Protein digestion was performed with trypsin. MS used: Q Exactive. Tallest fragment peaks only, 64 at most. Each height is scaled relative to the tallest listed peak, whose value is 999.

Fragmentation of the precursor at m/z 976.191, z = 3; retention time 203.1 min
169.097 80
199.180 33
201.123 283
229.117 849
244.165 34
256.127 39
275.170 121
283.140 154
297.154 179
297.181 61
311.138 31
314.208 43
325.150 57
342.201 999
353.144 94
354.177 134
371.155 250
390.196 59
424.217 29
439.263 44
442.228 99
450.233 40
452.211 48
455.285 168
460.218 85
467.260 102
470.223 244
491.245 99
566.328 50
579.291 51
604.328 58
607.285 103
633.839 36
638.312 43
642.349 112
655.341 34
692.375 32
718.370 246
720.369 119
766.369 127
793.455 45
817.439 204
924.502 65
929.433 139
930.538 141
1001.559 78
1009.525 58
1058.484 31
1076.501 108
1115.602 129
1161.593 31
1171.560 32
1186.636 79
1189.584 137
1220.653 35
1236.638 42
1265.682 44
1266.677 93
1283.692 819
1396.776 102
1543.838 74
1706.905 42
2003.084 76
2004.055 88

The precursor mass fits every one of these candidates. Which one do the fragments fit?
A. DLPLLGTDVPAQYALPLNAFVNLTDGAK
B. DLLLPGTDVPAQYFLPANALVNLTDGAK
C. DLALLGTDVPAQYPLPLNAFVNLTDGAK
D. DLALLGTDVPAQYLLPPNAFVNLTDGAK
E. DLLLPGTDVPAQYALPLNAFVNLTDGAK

B
Match counts for b and y ions: 13 for A, 20 for B, 7 for C, 7 for D and 15 for E.

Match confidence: very strong, 99%
Labelled peaks:
275.170 → y(3) +GAK
390.196 → y(4) +D
491.245 → y(5) +T
604.328 → y(6) +L
718.370 → y(7) +N
817.439 → y(8) +V
1001.559 → y(10) +AL
1115.602 → y(11) +N
1186.636 → y(12) +A
1283.692 → y(13) +P
642.349 → y(13)^2+
1396.776 → y(14) +L
1543.838 → y(15) +F
1706.905 → y(16) +Y
1236.638 → y(24)^2+
229.117 → b(2) +DL
342.201 → b(3) +L
455.285 → b(4) +L
924.502 → b(9)
1220.653 → b(12) +PAQ
1265.682 → y(13)-18
633.839 → y(13)-17^2+
201.123 → a(2)
314.208 → a(3)
169.097 → PA internal
256.127 → PGT internal
283.140 → PAN internal
297.154 → PAQ internal
311.138 → YF internal
354.177 → PANA internal
371.155 → PGTD internal
460.218 → PAQY internal
467.260 → PANAL internal
470.223 → PGTDV internal
566.328 → PANALV internal
607.285 → PAQYF internal
720.369 → PAQYFL internal